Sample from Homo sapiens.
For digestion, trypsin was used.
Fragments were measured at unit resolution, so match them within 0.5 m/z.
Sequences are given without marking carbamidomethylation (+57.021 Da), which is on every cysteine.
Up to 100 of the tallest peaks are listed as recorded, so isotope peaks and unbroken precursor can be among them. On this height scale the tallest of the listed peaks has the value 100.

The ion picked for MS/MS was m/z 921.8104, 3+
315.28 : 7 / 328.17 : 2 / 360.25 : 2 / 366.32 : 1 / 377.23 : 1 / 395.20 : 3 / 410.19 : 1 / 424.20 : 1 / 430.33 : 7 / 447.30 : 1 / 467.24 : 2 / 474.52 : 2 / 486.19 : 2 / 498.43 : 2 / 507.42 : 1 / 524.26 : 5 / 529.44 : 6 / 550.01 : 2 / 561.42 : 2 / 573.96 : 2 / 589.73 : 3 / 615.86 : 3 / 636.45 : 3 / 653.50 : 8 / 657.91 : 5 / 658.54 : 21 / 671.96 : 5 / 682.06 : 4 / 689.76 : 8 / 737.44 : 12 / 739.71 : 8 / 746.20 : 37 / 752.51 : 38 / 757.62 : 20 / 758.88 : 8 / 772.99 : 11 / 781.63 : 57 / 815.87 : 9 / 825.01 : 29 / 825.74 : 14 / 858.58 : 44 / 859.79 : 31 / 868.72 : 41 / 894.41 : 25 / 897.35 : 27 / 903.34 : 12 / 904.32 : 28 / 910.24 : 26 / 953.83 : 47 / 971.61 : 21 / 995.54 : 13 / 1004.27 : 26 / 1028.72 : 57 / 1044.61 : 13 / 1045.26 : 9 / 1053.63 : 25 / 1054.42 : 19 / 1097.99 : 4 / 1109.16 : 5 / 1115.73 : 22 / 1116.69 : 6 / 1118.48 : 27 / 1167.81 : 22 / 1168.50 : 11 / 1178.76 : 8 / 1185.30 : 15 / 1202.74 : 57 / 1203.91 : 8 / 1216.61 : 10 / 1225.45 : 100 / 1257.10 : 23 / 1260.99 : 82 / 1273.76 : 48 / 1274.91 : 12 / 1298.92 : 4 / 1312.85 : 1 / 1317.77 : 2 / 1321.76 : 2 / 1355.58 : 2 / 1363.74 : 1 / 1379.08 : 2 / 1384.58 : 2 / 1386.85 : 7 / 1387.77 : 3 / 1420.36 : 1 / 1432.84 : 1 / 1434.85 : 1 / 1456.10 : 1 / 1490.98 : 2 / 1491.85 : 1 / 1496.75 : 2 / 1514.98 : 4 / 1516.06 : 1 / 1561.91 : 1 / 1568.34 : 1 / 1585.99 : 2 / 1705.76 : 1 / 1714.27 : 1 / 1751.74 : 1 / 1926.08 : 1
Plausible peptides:
1. NHE[Methyl]EEVKGLQAQIASSGLTVEVDAPK 0.80
2. NHEE[Methyl]EVKGLQAQIASSGLTVEVDAPK 0.05
3. another sequence or form 0.15
Localization is not certain.
Organism: Homo sapiens
Observed mass: 2762.409 Da
Peak assignments (top candidate):
315.28 → y3
395.20 → b3
430.33 → y4
524.26 → b4
529.44 → y5
653.50 → b5
658.54 → y6
689.76 → b12^2+
746.20 → b13^2+
752.51 → b6
757.62 → y7
781.63 → b14^2+
825.01 → b15^2+
858.58 → y8
868.72 → b16^2+
897.35 → b17^2+
953.83 → b18^2+
971.61 → y9
1004.27 → b19^2+
1028.72 → y10
1044.61 → b20-H2O^2+
1053.63 → b20^2+
1109.16 → b21-H2O^2+
1115.73 → y11
1116.69 → y11 isotope
1118.48 → b21^2+
1167.81 → b22^2+
1178.76 → b10
1185.30 → y23^2+
1202.74 → y12
1203.91 → y12 isotope
1225.45 → b23^2+
1257.10 → y24^2+
1260.99 → b24^2+
1273.76 → y13
1274.91 → y13 isotope
1386.85 → y14
1387.77 → y14 isotope
1490.98 → b13
1491.85 → b13 isotope
1514.98 → y15
1516.06 → y15 isotope
1561.91 → b14
1585.99 → y16